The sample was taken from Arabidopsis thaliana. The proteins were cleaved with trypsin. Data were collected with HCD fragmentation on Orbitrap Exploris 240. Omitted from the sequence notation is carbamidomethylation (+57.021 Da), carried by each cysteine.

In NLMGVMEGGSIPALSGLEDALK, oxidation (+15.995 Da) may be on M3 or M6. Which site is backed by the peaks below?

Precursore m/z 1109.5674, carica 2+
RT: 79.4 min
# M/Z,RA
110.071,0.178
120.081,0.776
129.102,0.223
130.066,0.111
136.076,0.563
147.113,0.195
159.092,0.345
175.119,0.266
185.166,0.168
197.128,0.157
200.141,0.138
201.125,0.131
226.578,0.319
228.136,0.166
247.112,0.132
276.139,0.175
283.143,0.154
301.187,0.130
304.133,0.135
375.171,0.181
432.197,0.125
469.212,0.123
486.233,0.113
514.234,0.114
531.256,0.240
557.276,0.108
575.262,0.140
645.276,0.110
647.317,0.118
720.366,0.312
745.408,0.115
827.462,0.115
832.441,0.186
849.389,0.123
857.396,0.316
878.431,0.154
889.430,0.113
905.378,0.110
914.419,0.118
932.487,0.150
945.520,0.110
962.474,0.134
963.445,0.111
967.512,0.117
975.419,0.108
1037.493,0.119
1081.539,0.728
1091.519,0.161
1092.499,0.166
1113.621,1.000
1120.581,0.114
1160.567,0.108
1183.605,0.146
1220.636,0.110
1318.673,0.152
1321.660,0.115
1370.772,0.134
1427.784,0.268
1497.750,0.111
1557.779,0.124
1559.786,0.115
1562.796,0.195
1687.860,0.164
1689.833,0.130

Take b3 at 375.171, b5 at 531.256 and y17 at 1687.860: this evidence fits M3 and not M6. NLM[Oxidation]GVMEGGSIPALSGLEDALK, with M3 as the site.

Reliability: 0.99
Identified fragments: 129.10 = y1-H2O | 147.11 = y1 | 200.14 = a2 | 228.14 = b2 | 304.13 = int M[Oxidation]GV | 375.17 = b3 | 432.20 = b4 | 514.23 = b5-NH3 | 531.26 = b5 | 645.28 = b6-NH3 | 745.41 = y7 | 832.44 = y8 | 905.38 = b9 | 945.52 = y9 | 1113.62 = y11 | 1370.77 = y14 | 1427.78 = y15 | 1687.86 = y17